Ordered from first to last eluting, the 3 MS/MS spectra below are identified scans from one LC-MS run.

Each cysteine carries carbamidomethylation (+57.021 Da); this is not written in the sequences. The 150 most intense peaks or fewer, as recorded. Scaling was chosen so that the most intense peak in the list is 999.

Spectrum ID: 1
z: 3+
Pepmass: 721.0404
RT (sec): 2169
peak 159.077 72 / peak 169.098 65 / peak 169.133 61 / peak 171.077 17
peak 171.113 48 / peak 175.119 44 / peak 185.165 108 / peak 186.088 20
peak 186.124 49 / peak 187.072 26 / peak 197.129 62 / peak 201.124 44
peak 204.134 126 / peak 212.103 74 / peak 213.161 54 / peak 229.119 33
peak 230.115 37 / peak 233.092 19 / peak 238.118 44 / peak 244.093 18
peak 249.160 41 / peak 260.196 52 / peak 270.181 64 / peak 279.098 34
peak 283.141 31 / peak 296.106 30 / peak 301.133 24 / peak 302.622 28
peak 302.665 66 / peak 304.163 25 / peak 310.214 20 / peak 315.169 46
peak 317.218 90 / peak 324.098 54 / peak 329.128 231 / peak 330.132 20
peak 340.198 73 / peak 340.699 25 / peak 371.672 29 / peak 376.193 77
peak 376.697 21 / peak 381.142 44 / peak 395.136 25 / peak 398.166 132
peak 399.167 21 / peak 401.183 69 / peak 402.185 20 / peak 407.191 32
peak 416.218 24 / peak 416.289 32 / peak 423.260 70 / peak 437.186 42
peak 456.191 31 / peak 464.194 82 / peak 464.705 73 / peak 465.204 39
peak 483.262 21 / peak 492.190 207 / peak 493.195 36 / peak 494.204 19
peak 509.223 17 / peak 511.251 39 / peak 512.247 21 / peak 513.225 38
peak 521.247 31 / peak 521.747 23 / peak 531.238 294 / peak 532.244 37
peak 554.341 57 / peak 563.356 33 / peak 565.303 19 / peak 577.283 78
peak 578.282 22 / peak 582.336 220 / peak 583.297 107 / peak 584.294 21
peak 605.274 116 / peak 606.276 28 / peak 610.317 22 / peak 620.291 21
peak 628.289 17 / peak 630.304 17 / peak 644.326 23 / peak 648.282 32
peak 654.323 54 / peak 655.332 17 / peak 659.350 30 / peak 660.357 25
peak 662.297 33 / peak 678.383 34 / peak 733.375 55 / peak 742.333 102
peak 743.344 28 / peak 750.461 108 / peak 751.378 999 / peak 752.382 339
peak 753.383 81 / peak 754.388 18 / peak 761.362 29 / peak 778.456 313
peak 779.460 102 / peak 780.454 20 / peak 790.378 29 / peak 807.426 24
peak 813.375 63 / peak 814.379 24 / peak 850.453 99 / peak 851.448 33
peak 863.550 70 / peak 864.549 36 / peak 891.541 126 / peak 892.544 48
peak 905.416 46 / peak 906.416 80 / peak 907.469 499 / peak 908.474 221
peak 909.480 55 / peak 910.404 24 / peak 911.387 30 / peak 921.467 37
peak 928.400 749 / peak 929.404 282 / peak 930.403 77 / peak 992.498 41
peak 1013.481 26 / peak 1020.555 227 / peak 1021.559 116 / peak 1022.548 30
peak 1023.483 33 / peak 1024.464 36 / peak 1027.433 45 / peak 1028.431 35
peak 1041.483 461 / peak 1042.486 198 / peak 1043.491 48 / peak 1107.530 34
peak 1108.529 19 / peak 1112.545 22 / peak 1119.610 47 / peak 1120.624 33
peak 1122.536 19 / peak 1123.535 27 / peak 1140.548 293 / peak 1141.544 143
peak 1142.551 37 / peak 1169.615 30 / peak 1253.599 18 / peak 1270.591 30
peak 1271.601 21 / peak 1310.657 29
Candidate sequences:
#1 KADTDPNADIVIGVPACYLK selected as M+1 | very strong, 99%
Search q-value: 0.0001
Neutral mass: 2160.099 Da (M+1 peak)
Peaks accounted for: internal-AD-CO (159.08); internal-PA (169.10); internal-VP-CO (169.13); internal-IG (171.11); internal-IV-CO (185.17); internal-NA (186.09); internal-AD (187.07); internal-VP (197.13); internal-DI-CO (201.12); internal-PN (212.10); internal-IV (213.16); internal-DI (229.12); y2 (260.20); internal-VIG (270.18); internal-PNA (283.14); internal-CY-CO (296.11); b3 (315.17); internal-CY (324.10); internal-PAC (329.13); internal-PAC 13C (330.13); b7 2+ (371.67); y6 2+ (376.19); y6 2+ 13C (376.70); internal-ACY (395.14); internal-DPNA (398.17); internal-DPNA 13C (399.17); b8 2+ (407.19); b4 (416.22); y3 (423.26); internal-CYL (437.19); b9-NH3 2+ (456.19); b9 2+ (464.71); b9 2+ 13C (465.20); internal-PACY (492.19); internal-PACY 13C (493.20); internal-PNADI (511.25); b10-H2O 2+ (512.25); b5-H2O (513.23); b10 2+ (521.25); b10 2+ 13C (521.75); b5 (531.24); b5 13C (532.24); y4 (583.30); internal-PACYL (605.27); internal-PACYL 13C (606.28); internal-PNADIV (610.32); b6 (628.29); y5 (654.32); y5 13C (655.33); b7 (742.33); y6 (751.38); y6 13C (752.38); y6 13C2 (753.38); y6 13C3 (754.39); b8 (813.38); b8 13C (814.38); y7 (850.45); y8 (907.47); y8 13C (908.47); y8 13C2 (909.48); b9-H2O (910.40); b9-NH3 (911.39); b9 (928.40); b9 13C (929.40); b9 13C2 (930.40); y9 (1020.56); y9 13C (1021.56); b10-H2O (1023.48); b10-NH3 (1024.46); b10 (1041.48); b10 13C (1042.49); b10 13C2 (1043.49); y10 (1119.61); b11-H2O (1122.54); b11-NH3 (1123.54); b11 (1140.55); b11 13C (1141.54); b11 13C2 (1142.55); b13 (1310.66)

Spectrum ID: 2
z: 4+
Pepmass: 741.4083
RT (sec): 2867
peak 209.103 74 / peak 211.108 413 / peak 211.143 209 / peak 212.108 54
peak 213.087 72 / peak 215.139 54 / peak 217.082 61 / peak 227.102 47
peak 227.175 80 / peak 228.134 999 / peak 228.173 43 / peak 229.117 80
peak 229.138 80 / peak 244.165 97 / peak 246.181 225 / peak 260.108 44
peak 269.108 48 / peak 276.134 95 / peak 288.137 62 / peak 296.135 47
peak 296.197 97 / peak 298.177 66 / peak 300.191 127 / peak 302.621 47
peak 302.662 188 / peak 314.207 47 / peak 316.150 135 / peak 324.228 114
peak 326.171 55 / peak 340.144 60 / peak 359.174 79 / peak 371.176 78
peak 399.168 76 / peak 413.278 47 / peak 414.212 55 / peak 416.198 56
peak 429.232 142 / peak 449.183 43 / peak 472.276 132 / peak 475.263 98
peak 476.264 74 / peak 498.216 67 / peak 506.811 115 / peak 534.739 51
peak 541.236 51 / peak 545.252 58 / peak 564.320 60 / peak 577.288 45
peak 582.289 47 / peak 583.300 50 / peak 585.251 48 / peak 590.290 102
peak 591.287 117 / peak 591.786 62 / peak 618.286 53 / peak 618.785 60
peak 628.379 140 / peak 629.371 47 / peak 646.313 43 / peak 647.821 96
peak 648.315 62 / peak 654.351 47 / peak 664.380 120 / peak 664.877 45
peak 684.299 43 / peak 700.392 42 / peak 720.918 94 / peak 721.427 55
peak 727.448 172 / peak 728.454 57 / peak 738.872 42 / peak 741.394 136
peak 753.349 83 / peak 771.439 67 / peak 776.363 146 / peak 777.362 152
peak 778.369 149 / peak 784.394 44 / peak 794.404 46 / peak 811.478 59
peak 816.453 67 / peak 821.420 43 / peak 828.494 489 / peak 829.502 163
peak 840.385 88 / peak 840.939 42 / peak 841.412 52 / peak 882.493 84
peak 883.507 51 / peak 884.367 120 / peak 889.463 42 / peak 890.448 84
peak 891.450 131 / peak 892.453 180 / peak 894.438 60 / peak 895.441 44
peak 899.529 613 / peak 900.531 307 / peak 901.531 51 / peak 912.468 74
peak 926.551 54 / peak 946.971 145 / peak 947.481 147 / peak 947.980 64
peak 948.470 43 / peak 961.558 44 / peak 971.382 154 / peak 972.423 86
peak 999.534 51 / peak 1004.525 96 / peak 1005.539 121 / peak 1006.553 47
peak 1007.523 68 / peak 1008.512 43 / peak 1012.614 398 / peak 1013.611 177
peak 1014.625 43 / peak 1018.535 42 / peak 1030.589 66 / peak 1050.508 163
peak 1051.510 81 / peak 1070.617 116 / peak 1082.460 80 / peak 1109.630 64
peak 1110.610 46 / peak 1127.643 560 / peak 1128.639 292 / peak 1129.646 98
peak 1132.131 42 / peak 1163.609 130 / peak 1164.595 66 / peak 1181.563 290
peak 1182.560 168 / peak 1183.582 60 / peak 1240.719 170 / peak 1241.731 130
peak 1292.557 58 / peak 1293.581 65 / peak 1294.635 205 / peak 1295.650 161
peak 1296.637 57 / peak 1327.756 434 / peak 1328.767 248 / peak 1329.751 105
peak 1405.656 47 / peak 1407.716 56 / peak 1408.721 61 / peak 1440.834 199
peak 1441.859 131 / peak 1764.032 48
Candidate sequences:
#1 VQMGVWAMHASPLIISLDLATVRPEVK selected as M+1 | very strong, 99%
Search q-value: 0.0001
Neutral mass: 2961.604 Da (M+1 peak)
Peaks accounted for: internal-HA (209.10); b2-NH3 (211.11); internal-PL (211.14); internal-PE (227.10); internal-LI (227.18); b2 (228.13); internal-LD (229.12); b2 13C (229.14); y2 (246.18); internal-QM (260.11); internal-MH (269.11); internal-MGV (288.14); internal-HAS (296.14); internal-IIS-H2O (296.20); internal-SPL (298.18); internal-IIS (314.21); internal-SLD (316.15); internal-PLI (324.23); internal-PEV (326.17); internal-AMH (340.14); b3 (359.17); b4-NH3 (399.17); internal-GVWA (414.21); b4 (416.20); internal-ISLD (429.23); y4 (472.28); y9 2+ (506.81); y10 2+ (564.32); y5 (628.38); y12 2+ (664.38); y12 2+ 13C (664.88); y13 2+ (720.92); y6 (727.45); y6 13C (728.45); y7-NH3 (811.48); y22 3+ (816.45); y7 (828.49); y7 13C (829.50); y8-NH3 (882.49); y8 (899.53); y8 13C (900.53); y8 13C2 (901.53); y18 2+ (961.56); y9 (1012.61); y9 13C (1013.61); y10-H2O (1109.63); y10-NH3 (1110.61); y10 (1127.64); y10 13C (1128.64); y10 13C2 (1129.65); y11 (1240.72); y11 13C (1241.73); y12 (1327.76); y12 13C (1328.77); y13 (1440.83)

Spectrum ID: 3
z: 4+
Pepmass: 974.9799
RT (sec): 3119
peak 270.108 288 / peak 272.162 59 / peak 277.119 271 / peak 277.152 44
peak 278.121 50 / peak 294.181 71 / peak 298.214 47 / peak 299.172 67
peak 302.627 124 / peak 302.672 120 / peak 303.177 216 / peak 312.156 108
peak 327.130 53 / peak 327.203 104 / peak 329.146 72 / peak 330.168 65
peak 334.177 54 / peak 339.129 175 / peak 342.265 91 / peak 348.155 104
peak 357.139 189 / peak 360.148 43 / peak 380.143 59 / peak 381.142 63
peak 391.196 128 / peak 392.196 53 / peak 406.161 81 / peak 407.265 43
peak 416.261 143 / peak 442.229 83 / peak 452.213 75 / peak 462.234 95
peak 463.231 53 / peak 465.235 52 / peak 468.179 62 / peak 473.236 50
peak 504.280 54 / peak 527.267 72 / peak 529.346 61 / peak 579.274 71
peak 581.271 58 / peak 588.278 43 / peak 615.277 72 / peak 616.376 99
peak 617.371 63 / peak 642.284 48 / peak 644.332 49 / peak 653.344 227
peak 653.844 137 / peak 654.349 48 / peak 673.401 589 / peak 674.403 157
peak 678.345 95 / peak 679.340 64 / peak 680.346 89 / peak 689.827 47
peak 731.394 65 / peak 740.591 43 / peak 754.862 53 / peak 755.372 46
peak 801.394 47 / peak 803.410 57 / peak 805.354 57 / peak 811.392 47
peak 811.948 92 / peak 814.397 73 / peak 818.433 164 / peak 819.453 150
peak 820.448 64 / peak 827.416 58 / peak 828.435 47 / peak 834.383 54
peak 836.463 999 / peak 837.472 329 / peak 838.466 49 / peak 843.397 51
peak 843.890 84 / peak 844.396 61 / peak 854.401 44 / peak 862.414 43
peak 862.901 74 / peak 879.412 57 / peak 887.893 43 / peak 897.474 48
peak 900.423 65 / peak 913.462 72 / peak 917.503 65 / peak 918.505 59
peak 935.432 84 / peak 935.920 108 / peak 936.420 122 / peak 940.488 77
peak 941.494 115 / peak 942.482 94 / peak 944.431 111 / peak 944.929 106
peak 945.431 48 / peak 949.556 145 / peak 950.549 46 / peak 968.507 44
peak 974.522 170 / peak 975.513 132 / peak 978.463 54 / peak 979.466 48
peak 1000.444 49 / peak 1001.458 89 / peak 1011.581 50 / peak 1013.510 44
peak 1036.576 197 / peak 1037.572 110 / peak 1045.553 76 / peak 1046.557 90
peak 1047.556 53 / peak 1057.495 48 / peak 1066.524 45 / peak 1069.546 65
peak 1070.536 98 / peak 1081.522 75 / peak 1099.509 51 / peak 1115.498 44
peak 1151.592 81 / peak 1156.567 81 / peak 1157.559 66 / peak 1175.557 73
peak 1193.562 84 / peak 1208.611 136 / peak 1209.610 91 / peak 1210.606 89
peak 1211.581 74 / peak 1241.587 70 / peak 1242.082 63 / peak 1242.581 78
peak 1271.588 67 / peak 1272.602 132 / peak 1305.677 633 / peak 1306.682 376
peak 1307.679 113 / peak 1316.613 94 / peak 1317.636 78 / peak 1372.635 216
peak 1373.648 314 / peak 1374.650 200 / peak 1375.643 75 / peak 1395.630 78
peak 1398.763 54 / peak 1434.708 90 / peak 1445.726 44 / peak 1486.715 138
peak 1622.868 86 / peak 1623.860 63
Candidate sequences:
#1 LSEYPQLLHEMENTMALLAFEEPGDSIYGSLLGAR selected as M+2 | strong, 85%
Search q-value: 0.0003
Neutral mass: 3895.890 Da (M+2 peak)
Peaks accounted for: internal-PGD (270.11); internal-FE (277.12); internal-IY (277.15); internal-FE 13C (278.12); internal-ALL (298.21); y3 (303.18); b3-H2O (312.16); b3 (330.17); internal-IYG (334.18); internal-AFE (348.16); internal-PGDS (357.14); internal-SEY (380.14); internal-FEE (406.16); y4 (416.26); y5 (529.35); y6 (616.38); y13-H2O 2+ (644.33); y13 2+ (653.34); y13 2+ 13C (653.84); y13 2+ 13C2 (654.35); y7 (673.40); y7 13C (674.40); b7-NH3 (814.40); b14-H2O 2+ (834.38); y8 (836.46); y8 13C (837.47); b14 2+ (843.40); b16-H2O 2+ (935.43); b16-NH3 2+ (935.92); b16-NH3 2+ 13C (936.42); b16 2+ (944.43); b16 2+ 13C (944.93); b16 2+ 13C2 (945.43); y9 (949.56); y10 (1036.58); y10 13C (1037.57); y11 (1151.59); b10-NH3 (1193.56); y12 (1208.61); y12 13C (1209.61); y12 13C2 (1210.61); y13 (1305.68); y13 13C (1306.68); y13 13C2 (1307.68); b24 2+ (1372.64); y14 (1434.71)

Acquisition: The sample was prepared from Echinococcus multilocularis. Sample details: material: metacestode vesicle tissue; method: nanoLC C18, Q Exactive, data-dependent label-free. Protease: trypsin. The experiment used HCD for fragmentation.